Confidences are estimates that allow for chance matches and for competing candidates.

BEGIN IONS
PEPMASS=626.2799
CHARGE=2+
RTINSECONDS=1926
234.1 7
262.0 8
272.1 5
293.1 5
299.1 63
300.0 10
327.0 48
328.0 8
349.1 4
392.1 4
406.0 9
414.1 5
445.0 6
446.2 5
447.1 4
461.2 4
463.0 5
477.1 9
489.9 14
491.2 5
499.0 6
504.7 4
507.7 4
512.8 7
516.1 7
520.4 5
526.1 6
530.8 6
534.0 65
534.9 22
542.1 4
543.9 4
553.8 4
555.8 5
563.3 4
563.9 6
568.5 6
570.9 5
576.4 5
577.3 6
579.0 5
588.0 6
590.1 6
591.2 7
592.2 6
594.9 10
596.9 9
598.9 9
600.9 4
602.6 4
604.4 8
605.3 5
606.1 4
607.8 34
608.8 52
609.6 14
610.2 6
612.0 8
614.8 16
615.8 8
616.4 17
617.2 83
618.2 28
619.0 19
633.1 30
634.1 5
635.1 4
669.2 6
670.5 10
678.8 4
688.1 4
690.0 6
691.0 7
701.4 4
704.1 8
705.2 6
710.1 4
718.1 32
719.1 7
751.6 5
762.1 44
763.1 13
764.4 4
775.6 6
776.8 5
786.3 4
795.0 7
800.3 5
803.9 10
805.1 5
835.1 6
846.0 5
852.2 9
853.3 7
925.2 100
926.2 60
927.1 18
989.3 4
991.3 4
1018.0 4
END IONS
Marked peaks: y(2) at 234.1; y(4) at 406.0; y(5) at 477.1; y(6) at 534.0; y(7) at 633.1; y(8) at 762.1; y(9) at 925.2; b(2) at 327.0; b(3) at 489.9; b(4) at 619.0; b(5) at 718.1; y(6)-H2O at 516.1; a(2) at 299.1; precursor-H2O++ at 617.2; y(6) 13C at 534.9; y(7) 13C at 634.1; b(5) 13C at 719.1; y(8) 13C at 763.1; y(9) 13C at 926.2
Match: YYYEVGAGDSK
Posterior probability: 99%
Molecular formula: C57H78N12O20; Precursor error: -0.2 ppm; Bond coverage: 7 of 10; Precursor neutral mass: 1250.545 Da; Order not shown by the fragments: G8-D9, S10-K11

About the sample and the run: Digestion of the proteins employed trypsin. Fragment ions were generated by CID. Low-resolution MS/MS; allow 0.5 m/z on fragment masses.